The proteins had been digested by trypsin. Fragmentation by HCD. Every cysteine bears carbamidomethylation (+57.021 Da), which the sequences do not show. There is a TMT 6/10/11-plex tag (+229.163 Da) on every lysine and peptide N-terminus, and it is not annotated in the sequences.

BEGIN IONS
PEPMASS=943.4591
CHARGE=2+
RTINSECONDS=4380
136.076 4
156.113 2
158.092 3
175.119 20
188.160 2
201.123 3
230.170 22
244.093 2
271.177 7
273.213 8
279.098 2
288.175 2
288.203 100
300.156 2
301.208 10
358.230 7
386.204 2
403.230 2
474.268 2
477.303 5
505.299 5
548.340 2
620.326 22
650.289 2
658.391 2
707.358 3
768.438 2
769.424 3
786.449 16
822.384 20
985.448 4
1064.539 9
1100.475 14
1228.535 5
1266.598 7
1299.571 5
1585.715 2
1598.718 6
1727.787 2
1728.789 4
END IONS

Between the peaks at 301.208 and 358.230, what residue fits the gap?
Delta = 57.022; match: glycine (G) (residue mass 57.021).

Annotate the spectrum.
175.119 y1, 288.203 y2, 403.230 y3, 474.268 y4, 658.391 y6, 786.449 y7, 1064.539 y9, 1266.598 y11, 1585.715 y14, 301.208 b1, 358.230 b2, 505.299 b3, 620.326 b4, 707.358 b5, 822.384 b6, 985.448 b7, 1100.475 b8, 1228.535 b9, 1299.571 b10, 1598.718 b13, 158.092 y1-NH3, 271.177 y2-NH3, 386.204 y3-NH3, 768.438 y7-H2O, 769.424 y7-NH3, 273.213 a1, 477.303 a3, 244.093 internal DQ, 279.098 internal DY, 300.156 internal LAD, 136.076 Y immonium, 230.170 intact tag

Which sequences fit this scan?
AGFDSDYDQALADIR (99%)

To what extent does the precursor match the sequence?
Referenced to the computed m/z of 943.4601, the error is -1.1 ppm.

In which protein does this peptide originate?
DNA mismatch repair protein Msh6 (MSH6, P52701, Homo sapiens), residues 931 to 945 (not unique: other genes encoding it, 1).

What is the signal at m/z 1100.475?
It is b8 at m/z 1100.475: the first 8 residues (AGFDSDYD), charge 1+.